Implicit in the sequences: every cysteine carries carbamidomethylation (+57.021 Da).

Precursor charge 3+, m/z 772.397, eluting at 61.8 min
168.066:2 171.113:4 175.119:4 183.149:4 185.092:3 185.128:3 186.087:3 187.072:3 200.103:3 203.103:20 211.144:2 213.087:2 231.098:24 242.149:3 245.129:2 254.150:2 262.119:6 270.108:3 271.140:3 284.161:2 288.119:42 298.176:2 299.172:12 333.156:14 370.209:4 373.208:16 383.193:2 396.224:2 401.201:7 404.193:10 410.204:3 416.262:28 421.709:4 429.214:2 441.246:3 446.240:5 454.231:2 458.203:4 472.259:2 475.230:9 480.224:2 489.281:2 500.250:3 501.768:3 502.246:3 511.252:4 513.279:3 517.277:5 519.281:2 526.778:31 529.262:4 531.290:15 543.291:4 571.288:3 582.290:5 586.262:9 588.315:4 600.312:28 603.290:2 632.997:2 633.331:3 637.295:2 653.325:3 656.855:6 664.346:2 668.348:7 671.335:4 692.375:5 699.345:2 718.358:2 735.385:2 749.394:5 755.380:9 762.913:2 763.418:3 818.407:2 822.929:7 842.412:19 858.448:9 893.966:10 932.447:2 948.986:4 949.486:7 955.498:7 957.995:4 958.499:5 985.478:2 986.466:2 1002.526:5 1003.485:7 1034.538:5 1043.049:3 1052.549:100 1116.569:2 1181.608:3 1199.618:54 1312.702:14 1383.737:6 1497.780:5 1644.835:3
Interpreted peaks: {"175.119": "y1 +R", "416.262": "y4 +GLA", "531.290": "y5 +N[+0.9840]", "668.348": "y6 +H", "755.380": "y7 +S", "842.412": "y8 +S", "421.709": "y8^2", "955.498": "y9 +I", "1052.549": "y10 +P", "526.778": "y10^2", "1199.618": "y11 +F", "600.312": "y11^2", "1312.702": "y12 +I", "656.855": "y12^2", "1383.737": "y13 +A", "692.375": "y13^2", "1497.780": "y14 +N", "749.394": "y14^2", "822.929": "y15^2 +F", "858.448": "y16^2 +A", "893.966": "y17^2 +A", "957.995": "y18^2 +Q", "1043.049": "y20^2 +GL", "231.098": "b2 +TE", "288.119": "b3 +G", "401.201": "b4 +L", "529.262": "b5 +Q", "671.335": "b7 +AA", "818.407": "b8 +F", "932.447": "b9 +N", "1003.485": "b10 +A", "1116.569": "b11 +I", "1034.538": "y10-H2O", "1181.608": "y11-H2O", "948.986": "y18-H2O^2", "949.486": "y18-NH3^2", "213.087": "b2-H2O", "270.108": "b3-H2O", "383.193": "b4-H2O", "511.252": "b5-H2O", "582.290": "b6-H2O", "653.325": "b7-H2O", "985.478": "b10-H2O", "986.466": "b10-NH3", "203.103": "a2", "373.208": "a4", "171.113": "internal-GL", "183.149": "internal-PI-CO", "185.128": "internal-AI", "186.087": "internal-NA", "187.072": "internal-EG", "200.103": "internal-QA", "211.144": "internal-PI", "242.149": "internal-LQ", "245.129": "internal-FP", "262.119": "internal-FN", "271.140": "internal-QAA", "298.176": "internal-PIS", "299.172": "internal-GLQ", "333.156": "internal-AFN", "370.209": "internal-GLQA", "404.193": "internal-AAFN", "446.240": "internal-FNAI", "637.295": "internal-PISSHN[+0.9840]", "958.499": "y18^2 iso1"}
Sequence: TEGLQAAFNAIFPISSHN[+0.9840]GLAR (near certain, 99%)
Modified residues: deamidation on N18
Chemical formula: C103H159N29O32
Intensity explained: 86%
Precursor neutral mass: 2314.169 Da
Order not fixed by the main ion series: T1-E2, G19-A21

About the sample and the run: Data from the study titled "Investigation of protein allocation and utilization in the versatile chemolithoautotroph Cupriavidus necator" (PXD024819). Sample: Cupriavidus necator H16. Bead-beating lysis in urea/TEAB, DTT reduction, chloroacetamide alkylation, Lys-C and trypsin digestion, SPE cleanup; nanoLC C18 (50 cm) 90 min gradient on Q Exactive HF, data-dependent top-8 acquisition, label-free. Sample conditions: strain: H16 (DSM 428); genome: GCA_000009285.2; material: whole cells; setting: chemostat steady state; medium: minimal medium, ammonium limitation (fructose carbon source); dilution rate: 0.25 per hour. Proteolysis: trypsin. The peptide ions were fragmented by HCD; the mass spectrometer was Q Exactive HF.